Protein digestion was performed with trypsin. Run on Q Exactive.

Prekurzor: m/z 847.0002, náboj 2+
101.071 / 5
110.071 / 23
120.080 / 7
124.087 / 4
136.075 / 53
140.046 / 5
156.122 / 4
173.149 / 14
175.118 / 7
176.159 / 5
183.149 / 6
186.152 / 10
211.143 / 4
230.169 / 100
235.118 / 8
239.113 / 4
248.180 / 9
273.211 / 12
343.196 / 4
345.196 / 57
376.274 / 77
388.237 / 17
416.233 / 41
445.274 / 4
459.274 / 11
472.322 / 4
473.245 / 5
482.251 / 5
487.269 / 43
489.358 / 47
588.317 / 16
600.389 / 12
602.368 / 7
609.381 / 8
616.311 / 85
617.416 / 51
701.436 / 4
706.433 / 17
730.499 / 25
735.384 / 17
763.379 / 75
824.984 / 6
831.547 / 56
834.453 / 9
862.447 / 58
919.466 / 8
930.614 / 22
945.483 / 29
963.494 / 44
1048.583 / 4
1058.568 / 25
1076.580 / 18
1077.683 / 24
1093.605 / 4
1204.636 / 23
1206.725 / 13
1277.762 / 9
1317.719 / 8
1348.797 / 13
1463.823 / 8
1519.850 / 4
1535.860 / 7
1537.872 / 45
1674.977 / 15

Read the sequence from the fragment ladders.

Precursor (2+) at m/z 847.0002: neutral mass 1691.986 Da.

From the C-terminus, the y series, with water plus one proton (19.018) as its origin:
y1 376.274: +357.256 = K(+229.16)
y2 489.358: +113.084 = L/I
y3 617.416: +128.058 = Q
y4 730.499: +113.083 = L/I
y5 831.547: +101.048 = T
y6 930.614: +99.067 = V
y7 1077.683: +147.069 = F
y8 1206.725: +129.042 = E
y9 1277.762: +71.037 = A
y10 1348.797: +71.035 = A
Subtract the last y ion from the whole peptide (MH+): 344.20 = D with the terminal +229.16

b ladder, read from the N-terminal end, beginning with a proton (1.007):
b1 345.196: +344.189 = D with the terminal +229.16
b2 416.233: +71.037 = A
b3 487.269: +71.036 = A
b4 616.311: +129.042 = E
b5 763.379: +147.068 = F
b6 862.447: +99.068 = V
b7 963.494: +101.047 = T
b8 1076.580: +113.086 = L/I
b9 1204.636: +128.056 = Q
b10 1317.719: +113.083 = L/I
From the last b ion to the whole peptide (MH+, less water): 357.26 = K(+229.16)

(tmt)-DAAEFVTIQLK(tmt) is the matched peptide, and its calculated mass is 1691.986 Da. Telling L from I takes more than these masses.

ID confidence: confident, 99%
Ions assigned: 230.17: intact tag | 616.31: b4 | 376.27: y1 | 763.38: b5 | 862.45: b6 | 345.20: b1 | 831.55: y5 | 617.42: y3 | 489.36: y2 | 963.49: b7 | 487.27: b3 | 416.23: b2 | 945.48: b7-H2O | 730.50: y4 | 1058.57: b8-H2O | 1077.68: y7 | 1204.64: b9 | 930.61: y6 | 1076.58: b8 | 388.24: a2 | 735.38: a5 | 588.32: a4 | 1206.73: y8 | 1348.80: y10 | 600.39: y3-NH3 | 459.27: a3 | 1277.76: y9 | 834.45: a6 | 1317.72: b10 | 120.08: immonium F | 101.07: immonium Q | 1048.58: a8 | 343.20: internal TIQ